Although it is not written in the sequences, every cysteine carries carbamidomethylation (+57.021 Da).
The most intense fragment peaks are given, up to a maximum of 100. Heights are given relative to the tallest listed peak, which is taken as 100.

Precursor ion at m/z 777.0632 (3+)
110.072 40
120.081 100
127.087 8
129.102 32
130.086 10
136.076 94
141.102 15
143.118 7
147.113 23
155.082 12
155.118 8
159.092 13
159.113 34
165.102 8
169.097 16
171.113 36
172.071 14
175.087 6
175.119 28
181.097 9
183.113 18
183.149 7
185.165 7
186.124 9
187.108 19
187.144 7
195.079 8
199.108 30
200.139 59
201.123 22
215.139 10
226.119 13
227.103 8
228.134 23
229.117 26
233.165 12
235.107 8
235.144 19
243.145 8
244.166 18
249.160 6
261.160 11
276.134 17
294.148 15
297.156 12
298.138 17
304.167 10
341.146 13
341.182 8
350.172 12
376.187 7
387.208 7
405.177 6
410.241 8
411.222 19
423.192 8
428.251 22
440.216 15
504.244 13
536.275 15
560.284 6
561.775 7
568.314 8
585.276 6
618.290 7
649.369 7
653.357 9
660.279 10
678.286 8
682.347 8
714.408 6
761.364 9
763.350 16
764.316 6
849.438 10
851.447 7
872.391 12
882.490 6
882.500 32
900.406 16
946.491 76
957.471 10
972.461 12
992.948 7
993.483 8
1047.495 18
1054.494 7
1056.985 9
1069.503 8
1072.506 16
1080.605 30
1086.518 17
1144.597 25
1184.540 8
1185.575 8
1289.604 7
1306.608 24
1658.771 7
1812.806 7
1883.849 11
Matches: {"IDFQNKPENVPTPAELLEM[+15.9949]K": "confident, 99%"}
Molecular formula: C103H165N25O34S
Mass error: +0.3 ppm
Bonds covered: 14 of 19
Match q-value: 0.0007
Fragment annotation:
ion	m/z
imm. F	120.081
y8	946.491
y1-H2O	129.102
b2	229.117
y10	1144.597
y1	147.113
a2	201.123
internal PAEL	411.222
internal PAE	298.138
b9	1086.518
y2	294.148
y4	536.275
internal PENV	440.216
b4	504.244
internal PEN	341.146
b8	972.461
y1-NH3	130.086
y7	849.438
y6-NH3	761.364
y3	423.192
b9-NH3	1069.503
b10	1185.575
b3	376.187
y5	649.369
b5	618.290
y6-CH4SO	714.408
y8-CH4SO	882.490
y3-H2O	405.177

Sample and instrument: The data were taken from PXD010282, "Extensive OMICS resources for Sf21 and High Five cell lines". Species in the dataset: Spodoptera frugiperda and Trichoplusia ni. The protein sample was treated with trypsin for digestion. These are deconvoluted peaks, so an ion of higher charge, the precursor included, can appear at its 1+ m/z.